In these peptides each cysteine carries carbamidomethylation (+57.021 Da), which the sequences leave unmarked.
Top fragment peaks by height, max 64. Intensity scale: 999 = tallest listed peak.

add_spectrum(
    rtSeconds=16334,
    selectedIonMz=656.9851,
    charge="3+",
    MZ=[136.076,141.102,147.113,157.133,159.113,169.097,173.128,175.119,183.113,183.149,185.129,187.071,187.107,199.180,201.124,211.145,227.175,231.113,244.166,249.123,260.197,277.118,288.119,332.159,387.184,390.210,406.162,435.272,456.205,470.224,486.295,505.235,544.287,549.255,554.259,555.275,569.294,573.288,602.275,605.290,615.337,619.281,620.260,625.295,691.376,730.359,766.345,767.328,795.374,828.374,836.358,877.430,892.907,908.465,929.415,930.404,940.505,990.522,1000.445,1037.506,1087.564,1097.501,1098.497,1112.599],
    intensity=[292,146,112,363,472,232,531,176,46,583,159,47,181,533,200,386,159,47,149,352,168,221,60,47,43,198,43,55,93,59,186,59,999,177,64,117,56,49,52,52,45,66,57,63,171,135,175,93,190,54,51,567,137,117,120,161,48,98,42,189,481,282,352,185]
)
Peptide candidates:
#1 FTENILNGEEMATQFPK 90%
Mods: none
Elemental formula: C87H133N21O29S
Precursor error: +1.8 ppm
Intensity explained: 9%
Backbone bonds with an ion: 5 of 16
From protein: glutathione transferase (TRIADDRAFT_30702, B3S7H9)
Location: 133-149
Precursor neutral mass: 1967.933 Da
Residues whose order the peaks leave open: F1-T2, E3-I5, L6-M11, A12-F15
Ions assigned:
- y(1), 147.11
- y(2), 244.17
- y(6), 691.38
- b(2), 249.12
- b(5), 605.29
- y(13)-H2O++, 730.36
- b(2)-H2O, 231.11
Likely interfering peptide: IIPLFDEPELK [z=2] - b(2) 227.18, y(2) 260.20, y(4) 486.30, y(5) 615.34, y(7) 877.43, y(9) 1087.56

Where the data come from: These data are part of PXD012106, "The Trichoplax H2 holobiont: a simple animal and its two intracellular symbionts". Source organism: Trichoplax sp. H2. Recorded for this sample: material: whole animals. Digestion enzyme: trypsin. Spectra were acquired by HCD fragmentation; the instrument was Q Exactive.